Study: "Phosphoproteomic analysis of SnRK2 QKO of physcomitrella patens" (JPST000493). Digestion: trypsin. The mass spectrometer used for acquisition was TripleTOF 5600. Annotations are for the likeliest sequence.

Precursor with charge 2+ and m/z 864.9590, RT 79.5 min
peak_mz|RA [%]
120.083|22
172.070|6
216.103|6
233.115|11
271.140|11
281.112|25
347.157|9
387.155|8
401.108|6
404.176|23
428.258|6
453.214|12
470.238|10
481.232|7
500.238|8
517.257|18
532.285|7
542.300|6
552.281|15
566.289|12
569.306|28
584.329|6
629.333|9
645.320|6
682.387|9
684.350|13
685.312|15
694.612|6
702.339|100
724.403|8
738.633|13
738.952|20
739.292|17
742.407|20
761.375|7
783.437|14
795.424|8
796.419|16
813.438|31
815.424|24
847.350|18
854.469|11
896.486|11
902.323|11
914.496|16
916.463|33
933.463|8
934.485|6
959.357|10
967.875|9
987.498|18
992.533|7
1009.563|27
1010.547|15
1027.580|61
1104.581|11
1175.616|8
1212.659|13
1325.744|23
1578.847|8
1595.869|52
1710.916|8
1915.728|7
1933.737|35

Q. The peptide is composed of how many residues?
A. It has 17 residues.

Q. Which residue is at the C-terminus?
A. D (aspartate).

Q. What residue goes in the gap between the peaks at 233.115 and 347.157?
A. The peaks are 114.042 apart, matching asparagine (N) with residue mass 114.043.

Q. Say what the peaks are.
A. y7 at 702.339, b10 at 1027.580, b16 at 1595.869, y9 at 916.463, b8 at 813.438, b10-H2O at 1009.563, y8 at 815.424, y4 at 404.176, b13 at 1325.744, b7 at 742.407, y10 at 987.498, y5 at 517.257, b9 at 914.496, b8-NH3 at 796.419, b10-NH3 at 1010.547, y7-NH3 at 685.312, b12 at 1212.659, y2 at 233.115, b9-H2O at 896.486, GNV internal at 271.140, b6 at 629.333, y3 at 347.157, y4-NH3 at 387.155, y5-NH3 at 500.238, b7-H2O at 724.403, b16-NH3 at 1578.847, b8-H2O at 795.424, GN internal at 172.070, b5 at 542.300, y6 at 645.320, b4 at 428.258

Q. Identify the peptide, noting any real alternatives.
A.
1. LVSQNSLATIGQIGNVD, probability 99%

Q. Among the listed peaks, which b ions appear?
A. b4, b5, b6, b7, b8, b9, b10, b12, b13 and b16.

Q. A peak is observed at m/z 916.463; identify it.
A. The peak at m/z 916.463 is y9: the last 9 residues (TIGQIGNVD), charge 1+.